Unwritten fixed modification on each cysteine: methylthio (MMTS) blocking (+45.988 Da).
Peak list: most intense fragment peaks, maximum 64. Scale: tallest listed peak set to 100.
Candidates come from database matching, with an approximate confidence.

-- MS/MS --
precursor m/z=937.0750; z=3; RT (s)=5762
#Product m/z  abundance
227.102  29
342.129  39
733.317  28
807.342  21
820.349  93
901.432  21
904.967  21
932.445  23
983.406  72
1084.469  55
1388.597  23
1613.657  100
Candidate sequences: {"YNPVSSNFSTVPEDSTTYSNDTNNR": 0.60}
Fragment ions:
1613.66,y14
820.35,y7
983.41,y8
1084.47,y9
342.13,int PED
227.10,int PE
733.32,y6
807.34,y14²⁺

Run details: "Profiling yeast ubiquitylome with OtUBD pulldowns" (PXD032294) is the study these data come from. Sample: Saccharomyces cerevisiae. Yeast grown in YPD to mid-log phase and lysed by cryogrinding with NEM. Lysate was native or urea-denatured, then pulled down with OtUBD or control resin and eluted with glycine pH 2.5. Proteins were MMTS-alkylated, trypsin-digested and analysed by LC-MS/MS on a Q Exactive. The sample: material: whole cell lysate, affinity pulldown eluate; medium: YPD; time: mid-exponential phase. The protease used was trypsin. Measurements were performed with Q Exactive as the instrument.